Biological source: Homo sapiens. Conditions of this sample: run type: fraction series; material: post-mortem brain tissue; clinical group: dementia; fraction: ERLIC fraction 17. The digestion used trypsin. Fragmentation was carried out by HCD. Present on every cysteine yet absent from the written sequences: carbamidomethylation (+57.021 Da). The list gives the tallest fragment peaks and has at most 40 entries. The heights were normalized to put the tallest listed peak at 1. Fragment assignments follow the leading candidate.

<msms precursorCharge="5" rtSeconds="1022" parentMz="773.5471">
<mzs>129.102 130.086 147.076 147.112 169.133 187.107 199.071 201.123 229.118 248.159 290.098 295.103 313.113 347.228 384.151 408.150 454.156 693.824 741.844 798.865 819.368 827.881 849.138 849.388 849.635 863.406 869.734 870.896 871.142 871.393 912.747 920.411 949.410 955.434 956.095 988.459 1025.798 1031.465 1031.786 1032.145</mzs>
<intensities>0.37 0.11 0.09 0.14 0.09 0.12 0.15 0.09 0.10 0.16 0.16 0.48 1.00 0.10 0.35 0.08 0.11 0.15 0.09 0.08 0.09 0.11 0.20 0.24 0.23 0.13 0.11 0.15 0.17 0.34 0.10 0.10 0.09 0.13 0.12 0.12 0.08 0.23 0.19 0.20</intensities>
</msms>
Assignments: 147.112: y1; 248.159: y2; 347.228: y3; 863.406: y8; 693.824: y12^2; 1031.465: y18^2; 955.434: y25^3; 988.459: y26^3; 199.071: b2; 313.113: b3; 384.151: b4; 129.102: y1-18; 130.086: y1-17; 295.103: b3-18; 454.156: b5-17; 187.107: SV internal; 201.123: VT internal; 229.118: VE internal; 290.098: SSD internal
Possible sequences:
- [-17.0265]-QSNASSDVEVEEKETSVSKEDTDHEEKASNEDVTK, probability 0.90
Elemental formula: C155H247N43O72 | Calculated mass: 3862.6988 Da | Cleavages seen: 11 of 34